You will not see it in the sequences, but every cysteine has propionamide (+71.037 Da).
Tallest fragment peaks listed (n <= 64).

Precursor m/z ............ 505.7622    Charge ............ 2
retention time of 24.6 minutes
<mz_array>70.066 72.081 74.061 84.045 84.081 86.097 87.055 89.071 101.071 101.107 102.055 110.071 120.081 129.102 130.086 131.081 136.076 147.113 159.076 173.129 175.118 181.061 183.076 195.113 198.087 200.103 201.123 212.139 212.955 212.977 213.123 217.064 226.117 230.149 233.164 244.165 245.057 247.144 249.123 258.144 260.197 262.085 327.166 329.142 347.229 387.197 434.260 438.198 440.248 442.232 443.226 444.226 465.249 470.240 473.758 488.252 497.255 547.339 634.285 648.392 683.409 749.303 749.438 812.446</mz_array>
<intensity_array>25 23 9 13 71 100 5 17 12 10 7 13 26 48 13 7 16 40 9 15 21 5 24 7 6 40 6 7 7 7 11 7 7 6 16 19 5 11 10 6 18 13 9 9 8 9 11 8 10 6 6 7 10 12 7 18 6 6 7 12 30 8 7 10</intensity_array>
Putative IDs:
  M(+15.99)NTTLSSLK	0.99
Mods: oxidation on M1
Theoretical neutral mass: 1009.5114 Da
Mass error: -1.5 ppm
Matched intensity: 40%
Species: Bos taurus
Observed mass: 1009.510 Da
Stretches of unproven order: M1-N2
Fragment matches: immonium T (74.061) | immonium K-NH3 (84.081) | immonium L/I (86.097) | immonium N (87.055) | immonium K (101.107) | y1-H2O (129.102) | y1-NH3 (130.086) | y1 (147.113) | b2-CH4SO (198.087) | b2-NH3 (245.057) | y2 (260.197) | b2 (262.085) | y3 (347.229) | y4 (434.260) | y5 (547.339) | y6 (648.392) | y7 (749.438)

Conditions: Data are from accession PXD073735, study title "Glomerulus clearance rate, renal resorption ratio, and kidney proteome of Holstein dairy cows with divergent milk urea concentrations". The sample was obtained from Bos taurus. The sample: strain: German Holstein; material: kidney cortex and medulla; medium: total mixed ration, 15% crude protein. The peptides come from proteins digested with trypsin. For these measurements the instrument was Q Exactive HF.